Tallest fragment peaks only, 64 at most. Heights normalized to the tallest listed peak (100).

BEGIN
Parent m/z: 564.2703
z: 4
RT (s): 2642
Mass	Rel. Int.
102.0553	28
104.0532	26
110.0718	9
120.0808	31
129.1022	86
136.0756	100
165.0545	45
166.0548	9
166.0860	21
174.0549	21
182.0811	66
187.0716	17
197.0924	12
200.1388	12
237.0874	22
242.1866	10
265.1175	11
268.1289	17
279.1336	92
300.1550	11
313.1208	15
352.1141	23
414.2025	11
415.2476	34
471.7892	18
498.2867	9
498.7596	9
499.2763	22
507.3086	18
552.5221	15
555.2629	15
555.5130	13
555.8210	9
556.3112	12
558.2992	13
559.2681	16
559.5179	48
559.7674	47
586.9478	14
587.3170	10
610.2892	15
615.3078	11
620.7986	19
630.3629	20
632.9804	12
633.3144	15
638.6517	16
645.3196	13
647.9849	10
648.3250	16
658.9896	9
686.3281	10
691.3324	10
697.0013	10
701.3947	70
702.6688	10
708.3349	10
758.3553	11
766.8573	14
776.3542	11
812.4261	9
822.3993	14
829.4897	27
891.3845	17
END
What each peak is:
- 182.0811: y1
- 313.1208: y2
- 498.7596: b8 2+
- 620.7986: b10 2+
- 414.2025: b10 3+
- 686.3281: b11 2+
- 758.3553: b13 2+
- 822.3993: b14 2+
- 647.9849: b17 3+
- 102.0553: a1
- 559.7674: precursor-H2O 4+
- 104.0532: Imm-M
- 136.0756: Imm-Y
- 648.3250: b17 3+ isotope
Possible identities:
* ERRDVKPDEDMSGKNIAMY: strong, 90%
Modified residues: none; Formula: C93H152N28O33S2; Monoisotopic mass: 2253.0518 Da; Precursor mass error: +0.1 ppm; Intensity explained: 27%; Bonds covered: 7 of 18; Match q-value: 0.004; Protein match: Sickle tail protein homolog (KIAA1217, Q5T5P2); Taxon: Homo sapiens; Order taken from the database: E1-D8, E9-D10, S12-G13, N15-A17

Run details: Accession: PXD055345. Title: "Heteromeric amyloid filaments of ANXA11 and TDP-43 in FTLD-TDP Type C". The sample was sourced from Homo sapiens. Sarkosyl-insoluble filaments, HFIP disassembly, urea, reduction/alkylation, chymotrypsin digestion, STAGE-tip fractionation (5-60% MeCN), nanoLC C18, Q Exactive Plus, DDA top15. Recorded for this sample: material: prefrontal cortex, sarkosyl-insoluble filament extract; clinical group: FTLD-TDP type C; extract: sarkosyl-insoluble, chymotrypsin digest; fraction: 1. Proteins were digested with chymotrypsin. Run on Q Exactive Plus, fragmented with HCD.